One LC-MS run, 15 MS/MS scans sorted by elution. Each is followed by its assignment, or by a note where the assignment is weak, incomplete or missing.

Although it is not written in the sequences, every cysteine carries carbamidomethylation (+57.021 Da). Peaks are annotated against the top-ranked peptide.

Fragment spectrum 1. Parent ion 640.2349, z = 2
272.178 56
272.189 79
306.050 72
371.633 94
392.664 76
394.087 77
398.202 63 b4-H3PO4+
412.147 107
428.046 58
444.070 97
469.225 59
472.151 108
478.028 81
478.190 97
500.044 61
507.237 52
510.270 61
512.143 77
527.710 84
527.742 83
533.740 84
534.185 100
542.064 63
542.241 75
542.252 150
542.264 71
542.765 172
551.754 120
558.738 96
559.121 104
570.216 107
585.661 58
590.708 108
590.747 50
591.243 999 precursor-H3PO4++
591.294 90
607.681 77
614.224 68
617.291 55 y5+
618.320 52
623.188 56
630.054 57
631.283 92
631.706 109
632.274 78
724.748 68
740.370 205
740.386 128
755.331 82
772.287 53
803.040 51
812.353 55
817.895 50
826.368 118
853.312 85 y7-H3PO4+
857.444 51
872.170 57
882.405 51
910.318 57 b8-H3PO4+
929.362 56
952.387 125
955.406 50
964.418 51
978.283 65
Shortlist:
* KEAS(ph)S(ph)SEEPR, favoured
* KEAS(ph)SS(ph)EEPR, outside chance
The peaks do not settle the modification site.

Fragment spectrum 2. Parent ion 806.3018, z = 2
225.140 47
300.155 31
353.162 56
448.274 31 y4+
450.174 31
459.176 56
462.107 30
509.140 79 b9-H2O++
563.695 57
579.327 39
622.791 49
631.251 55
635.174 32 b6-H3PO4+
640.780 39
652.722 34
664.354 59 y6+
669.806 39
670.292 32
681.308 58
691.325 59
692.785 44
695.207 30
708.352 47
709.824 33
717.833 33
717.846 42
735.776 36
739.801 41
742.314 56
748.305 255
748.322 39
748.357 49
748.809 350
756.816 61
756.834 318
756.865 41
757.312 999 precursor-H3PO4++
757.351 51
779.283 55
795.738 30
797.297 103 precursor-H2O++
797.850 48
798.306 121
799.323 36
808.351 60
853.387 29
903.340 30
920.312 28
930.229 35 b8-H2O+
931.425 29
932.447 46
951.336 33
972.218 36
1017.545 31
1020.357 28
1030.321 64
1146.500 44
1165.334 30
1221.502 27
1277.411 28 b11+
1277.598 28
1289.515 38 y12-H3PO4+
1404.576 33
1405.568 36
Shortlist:
* HSS(ph)SSS(ph)QSSEISTK, outside chance
* HSSS(ph)SS(ph)QSSEISTK, outside chance
* HSSSS(ph)S(ph)QSSEISTK, outside chance
* HSSS(ph)S(ph)SQSSEISTK, outside chance
The peaks do not settle the modification site.

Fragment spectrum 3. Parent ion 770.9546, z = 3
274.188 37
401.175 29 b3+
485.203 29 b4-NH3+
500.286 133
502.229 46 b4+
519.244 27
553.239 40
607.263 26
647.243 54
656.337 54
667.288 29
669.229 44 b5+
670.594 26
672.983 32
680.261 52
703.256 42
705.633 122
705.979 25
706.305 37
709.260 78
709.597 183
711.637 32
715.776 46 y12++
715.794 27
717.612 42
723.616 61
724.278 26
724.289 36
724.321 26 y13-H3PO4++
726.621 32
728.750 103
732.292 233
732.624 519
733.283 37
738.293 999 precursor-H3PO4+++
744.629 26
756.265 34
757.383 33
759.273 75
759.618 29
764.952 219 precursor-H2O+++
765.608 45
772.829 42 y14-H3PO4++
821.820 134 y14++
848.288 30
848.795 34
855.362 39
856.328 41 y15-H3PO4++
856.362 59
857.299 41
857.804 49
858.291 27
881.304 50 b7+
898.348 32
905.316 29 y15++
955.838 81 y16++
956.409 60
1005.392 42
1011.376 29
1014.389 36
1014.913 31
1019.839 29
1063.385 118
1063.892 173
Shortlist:
* ERDTS(ph)PDKGELVS(ph)DEEEDT, favoured
* ERDTS(ph)PDKGELVSDEEEDT(ph), outside chance
The peaks do not settle the modification site.

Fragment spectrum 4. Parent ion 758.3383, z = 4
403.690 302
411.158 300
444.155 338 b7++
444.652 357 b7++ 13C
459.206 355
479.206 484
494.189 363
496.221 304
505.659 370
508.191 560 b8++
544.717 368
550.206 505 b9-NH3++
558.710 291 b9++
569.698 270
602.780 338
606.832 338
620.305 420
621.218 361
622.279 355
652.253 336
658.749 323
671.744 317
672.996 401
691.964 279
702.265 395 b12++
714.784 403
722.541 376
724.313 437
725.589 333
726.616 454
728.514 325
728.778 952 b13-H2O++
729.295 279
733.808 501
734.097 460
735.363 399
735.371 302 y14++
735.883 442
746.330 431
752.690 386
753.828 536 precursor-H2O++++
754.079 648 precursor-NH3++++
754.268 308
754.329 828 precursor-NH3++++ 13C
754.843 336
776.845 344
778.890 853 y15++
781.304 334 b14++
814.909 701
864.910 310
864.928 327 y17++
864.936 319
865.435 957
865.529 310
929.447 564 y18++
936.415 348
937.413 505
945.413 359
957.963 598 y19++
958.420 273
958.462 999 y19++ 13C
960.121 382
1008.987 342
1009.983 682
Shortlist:
* S(ph)HSHTQEQTGETASEEQRPGGPSANVTK, uncertain
* SHS(ph)HTQEQTGETASEEQRPGGPSANVTK, outside chance
* SHSHT(ph)QEQTGETASEEQRPGGPSANVTK, outside chance
The peaks do not settle the modification site.

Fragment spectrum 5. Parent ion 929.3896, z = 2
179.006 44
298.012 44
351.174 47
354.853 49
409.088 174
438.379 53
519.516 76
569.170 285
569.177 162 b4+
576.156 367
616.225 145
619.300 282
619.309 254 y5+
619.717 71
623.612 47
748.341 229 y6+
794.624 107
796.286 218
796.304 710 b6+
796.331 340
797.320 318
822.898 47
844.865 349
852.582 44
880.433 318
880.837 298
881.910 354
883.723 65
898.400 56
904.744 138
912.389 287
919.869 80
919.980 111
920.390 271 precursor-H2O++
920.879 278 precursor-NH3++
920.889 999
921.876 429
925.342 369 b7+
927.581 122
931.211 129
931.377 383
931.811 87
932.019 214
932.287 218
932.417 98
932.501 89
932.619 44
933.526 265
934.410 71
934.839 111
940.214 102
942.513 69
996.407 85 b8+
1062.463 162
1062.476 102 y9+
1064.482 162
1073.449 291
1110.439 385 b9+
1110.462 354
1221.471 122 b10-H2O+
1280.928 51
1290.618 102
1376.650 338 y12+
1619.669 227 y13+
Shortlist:
* THY(ph)SNIEANESEEVR, secure
Modified residues: phosphorylation on Y3 | Molecular formula: C73H113N22O33P | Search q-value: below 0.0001

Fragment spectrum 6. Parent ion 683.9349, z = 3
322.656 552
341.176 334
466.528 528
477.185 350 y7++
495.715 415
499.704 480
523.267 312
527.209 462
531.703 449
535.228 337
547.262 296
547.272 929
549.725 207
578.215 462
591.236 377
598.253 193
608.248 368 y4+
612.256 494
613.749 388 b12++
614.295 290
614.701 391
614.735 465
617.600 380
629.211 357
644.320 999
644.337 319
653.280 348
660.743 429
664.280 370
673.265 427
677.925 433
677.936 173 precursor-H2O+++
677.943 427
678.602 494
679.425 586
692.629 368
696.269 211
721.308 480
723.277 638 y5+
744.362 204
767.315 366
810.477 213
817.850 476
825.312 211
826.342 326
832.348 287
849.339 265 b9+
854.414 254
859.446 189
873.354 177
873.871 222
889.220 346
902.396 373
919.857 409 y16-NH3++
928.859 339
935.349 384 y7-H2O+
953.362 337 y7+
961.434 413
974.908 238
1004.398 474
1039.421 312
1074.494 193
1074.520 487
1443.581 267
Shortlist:
* GHPAGGEENM(ox)TETDAFY(ph)K, probable
Modified residues: oxidation on M10 and phosphorylation on Y17 | Molecular formula: C83H121N22O35PS | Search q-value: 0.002

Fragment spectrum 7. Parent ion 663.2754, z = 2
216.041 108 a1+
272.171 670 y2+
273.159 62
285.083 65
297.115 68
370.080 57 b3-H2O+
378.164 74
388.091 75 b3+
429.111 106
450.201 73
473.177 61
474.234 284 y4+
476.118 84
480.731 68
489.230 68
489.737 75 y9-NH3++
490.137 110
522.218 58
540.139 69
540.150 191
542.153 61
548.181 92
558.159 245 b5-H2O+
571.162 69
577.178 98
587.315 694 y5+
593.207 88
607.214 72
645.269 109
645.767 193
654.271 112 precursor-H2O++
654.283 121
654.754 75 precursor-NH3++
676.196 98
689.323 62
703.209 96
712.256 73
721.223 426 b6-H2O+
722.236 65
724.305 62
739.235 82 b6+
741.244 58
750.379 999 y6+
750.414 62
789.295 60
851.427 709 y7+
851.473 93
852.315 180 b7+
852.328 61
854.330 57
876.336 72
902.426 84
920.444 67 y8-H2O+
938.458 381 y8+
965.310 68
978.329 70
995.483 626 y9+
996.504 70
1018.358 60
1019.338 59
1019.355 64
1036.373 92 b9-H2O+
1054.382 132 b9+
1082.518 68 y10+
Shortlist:
* Y(ph)SGSTYLSDPR, secure
Modified residues: phosphorylation on Y1 | Molecular formula: C54H81N14O23P | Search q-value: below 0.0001

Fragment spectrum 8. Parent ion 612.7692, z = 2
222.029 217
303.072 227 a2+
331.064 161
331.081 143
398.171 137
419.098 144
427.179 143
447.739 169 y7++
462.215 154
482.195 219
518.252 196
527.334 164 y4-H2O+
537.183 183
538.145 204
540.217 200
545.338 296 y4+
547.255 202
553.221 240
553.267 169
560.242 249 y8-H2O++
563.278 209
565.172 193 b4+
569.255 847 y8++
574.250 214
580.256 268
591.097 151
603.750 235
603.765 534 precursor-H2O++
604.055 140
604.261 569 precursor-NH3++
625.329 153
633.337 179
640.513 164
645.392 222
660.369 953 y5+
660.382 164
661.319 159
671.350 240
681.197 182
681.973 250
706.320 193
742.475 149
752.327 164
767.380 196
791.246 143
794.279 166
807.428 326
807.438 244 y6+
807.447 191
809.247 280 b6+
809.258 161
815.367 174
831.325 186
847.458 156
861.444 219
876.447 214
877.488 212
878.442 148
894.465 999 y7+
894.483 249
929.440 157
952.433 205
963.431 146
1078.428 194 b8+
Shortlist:
* SY(ph)SFDEIRK, secure
Modified residues: phosphorylation on Y2 | Molecular formula: C51H78N13O20P

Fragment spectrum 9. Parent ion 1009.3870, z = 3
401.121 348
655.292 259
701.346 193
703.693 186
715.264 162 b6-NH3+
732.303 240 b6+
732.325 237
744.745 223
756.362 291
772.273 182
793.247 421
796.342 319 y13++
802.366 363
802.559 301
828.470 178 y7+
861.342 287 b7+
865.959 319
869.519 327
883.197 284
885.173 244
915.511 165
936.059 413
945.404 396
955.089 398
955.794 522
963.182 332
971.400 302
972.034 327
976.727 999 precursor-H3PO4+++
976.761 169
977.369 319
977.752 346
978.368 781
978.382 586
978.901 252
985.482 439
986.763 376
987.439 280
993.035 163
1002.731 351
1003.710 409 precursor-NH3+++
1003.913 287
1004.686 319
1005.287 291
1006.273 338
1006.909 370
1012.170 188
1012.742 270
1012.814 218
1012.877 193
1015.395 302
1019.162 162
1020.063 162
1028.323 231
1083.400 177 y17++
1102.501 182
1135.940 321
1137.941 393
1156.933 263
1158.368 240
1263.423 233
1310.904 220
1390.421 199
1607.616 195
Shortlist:
* KDEETEESEY(ph)DSEHENS(ph)EPVTNIR, uncertain
* KDEETEESEY(ph)DS(ph)EHENSEPVTNIR, outside chance
The peaks do not settle the modification site.

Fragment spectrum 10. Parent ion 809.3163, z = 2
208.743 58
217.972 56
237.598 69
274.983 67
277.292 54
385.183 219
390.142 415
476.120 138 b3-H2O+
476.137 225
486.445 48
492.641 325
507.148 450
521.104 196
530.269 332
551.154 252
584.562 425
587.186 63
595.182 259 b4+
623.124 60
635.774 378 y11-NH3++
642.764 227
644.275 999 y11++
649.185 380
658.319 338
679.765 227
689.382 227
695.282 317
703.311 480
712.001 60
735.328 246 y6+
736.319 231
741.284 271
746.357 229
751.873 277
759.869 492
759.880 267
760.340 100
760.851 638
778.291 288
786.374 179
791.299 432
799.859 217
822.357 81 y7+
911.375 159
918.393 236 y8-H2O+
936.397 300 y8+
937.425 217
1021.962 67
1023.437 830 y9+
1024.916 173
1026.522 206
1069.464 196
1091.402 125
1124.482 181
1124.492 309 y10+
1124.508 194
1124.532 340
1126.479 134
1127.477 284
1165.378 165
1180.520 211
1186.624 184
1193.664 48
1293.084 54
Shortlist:
* Y(ph)SYTSNSDDNMLK, uncertain
* YSY(ph)TSNSDDNMLK, outside chance
The peaks do not settle the modification site.

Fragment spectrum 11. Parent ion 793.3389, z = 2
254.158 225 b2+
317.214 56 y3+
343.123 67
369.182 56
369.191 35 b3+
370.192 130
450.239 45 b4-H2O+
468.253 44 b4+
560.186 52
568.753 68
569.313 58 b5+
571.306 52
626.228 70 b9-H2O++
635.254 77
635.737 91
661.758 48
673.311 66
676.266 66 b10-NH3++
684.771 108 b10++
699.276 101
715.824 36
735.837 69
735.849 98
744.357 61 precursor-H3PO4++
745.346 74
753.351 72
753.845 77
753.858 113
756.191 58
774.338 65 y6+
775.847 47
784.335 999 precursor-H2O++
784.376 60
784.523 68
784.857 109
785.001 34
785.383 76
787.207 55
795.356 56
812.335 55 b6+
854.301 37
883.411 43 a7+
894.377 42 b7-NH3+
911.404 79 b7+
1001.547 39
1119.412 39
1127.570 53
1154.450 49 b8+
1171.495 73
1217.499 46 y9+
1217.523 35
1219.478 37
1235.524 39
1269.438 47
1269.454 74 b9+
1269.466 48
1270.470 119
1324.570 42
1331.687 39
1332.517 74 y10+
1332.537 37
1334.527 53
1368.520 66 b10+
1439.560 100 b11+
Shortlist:
* RPDVTY(ph)VY(ph)DVAK, secure
Modified residues: phosphorylation on Y6 and phosphorylation on Y8 | Molecular formula: C65H102N16O26P2 | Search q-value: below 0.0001

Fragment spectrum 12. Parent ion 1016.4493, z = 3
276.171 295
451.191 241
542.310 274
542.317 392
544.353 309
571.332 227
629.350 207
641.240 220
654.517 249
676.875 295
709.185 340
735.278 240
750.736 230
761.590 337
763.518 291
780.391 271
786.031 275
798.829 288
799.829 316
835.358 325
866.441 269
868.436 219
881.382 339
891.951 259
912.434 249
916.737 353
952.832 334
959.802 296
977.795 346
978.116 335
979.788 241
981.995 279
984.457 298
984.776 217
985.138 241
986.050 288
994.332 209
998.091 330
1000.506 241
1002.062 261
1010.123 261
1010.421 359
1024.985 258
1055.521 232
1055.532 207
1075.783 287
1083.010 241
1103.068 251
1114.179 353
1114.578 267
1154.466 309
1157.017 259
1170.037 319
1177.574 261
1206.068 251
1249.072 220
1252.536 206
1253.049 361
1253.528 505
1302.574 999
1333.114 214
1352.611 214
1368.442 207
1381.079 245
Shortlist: unknown

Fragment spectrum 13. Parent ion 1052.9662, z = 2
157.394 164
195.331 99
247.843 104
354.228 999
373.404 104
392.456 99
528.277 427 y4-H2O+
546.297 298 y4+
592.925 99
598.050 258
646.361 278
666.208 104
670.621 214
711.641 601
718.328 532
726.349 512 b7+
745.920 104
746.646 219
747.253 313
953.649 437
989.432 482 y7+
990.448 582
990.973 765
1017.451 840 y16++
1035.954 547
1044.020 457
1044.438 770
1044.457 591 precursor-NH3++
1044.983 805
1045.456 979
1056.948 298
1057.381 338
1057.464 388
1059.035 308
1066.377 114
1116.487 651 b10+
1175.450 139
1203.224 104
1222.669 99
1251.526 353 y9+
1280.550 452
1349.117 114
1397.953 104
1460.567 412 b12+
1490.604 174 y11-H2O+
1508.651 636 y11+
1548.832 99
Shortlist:
* APQATQEQDFY(ph)TVELER, probable
Modified residues: phosphorylation on Y11 | Molecular formula: C88H134N23O35P | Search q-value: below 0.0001

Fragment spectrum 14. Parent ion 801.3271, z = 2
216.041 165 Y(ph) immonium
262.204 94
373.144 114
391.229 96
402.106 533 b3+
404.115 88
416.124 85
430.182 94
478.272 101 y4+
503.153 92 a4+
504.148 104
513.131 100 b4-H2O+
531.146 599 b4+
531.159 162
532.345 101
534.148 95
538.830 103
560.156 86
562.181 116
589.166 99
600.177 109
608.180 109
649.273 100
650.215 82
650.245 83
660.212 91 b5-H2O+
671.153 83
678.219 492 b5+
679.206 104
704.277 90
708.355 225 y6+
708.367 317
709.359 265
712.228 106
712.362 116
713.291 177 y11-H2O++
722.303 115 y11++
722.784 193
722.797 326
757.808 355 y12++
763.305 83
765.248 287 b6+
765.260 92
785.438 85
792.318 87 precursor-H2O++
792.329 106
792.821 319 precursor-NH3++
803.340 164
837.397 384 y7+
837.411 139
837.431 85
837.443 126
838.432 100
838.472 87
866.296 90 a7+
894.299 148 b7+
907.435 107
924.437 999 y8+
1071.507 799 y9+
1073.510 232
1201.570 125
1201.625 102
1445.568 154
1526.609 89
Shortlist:
* SAY(ph)EFSETESMLK, secure
Modified residues: phosphorylation on Y3 | Molecular formula: C66H101N14O28PS

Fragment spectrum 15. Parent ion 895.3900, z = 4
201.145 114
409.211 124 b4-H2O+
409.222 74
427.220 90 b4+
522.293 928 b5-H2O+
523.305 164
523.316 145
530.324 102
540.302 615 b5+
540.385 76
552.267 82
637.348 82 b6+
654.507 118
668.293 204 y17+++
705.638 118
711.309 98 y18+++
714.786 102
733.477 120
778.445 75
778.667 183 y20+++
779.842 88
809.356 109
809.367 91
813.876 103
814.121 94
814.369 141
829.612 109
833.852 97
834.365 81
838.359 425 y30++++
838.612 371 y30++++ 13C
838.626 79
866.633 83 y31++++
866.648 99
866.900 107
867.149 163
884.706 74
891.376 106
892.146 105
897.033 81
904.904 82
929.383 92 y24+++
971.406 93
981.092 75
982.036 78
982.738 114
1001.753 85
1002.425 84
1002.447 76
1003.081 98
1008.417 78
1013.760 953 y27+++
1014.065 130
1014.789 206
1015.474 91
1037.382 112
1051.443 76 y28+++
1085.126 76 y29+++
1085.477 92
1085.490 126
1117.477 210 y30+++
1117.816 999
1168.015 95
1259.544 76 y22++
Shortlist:
* DLPTIPGVTS(ph)PSSDEPPMEASQSHLRNS(ph)PEDK, outside chance
* DLPTIPGVTS(ph)PSS(ph)DEPPMEASQSHLRNSPEDK, outside chance
* DLPTIPGVTS(ph)PS(ph)SDEPPMEASQSHLRNSPEDK, outside chance
* DLPTIPGVTS(ph)PSSDEPPMEAS(ph)QSHLRNSPEDK, outside chance
The peaks do not settle the modification site.

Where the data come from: Species of origin: Homo sapiens. Sample details: strain: HEK293T; material: cell lysate; extract: TiO2 phosphopeptide enrichment. Enzyme: trypsin.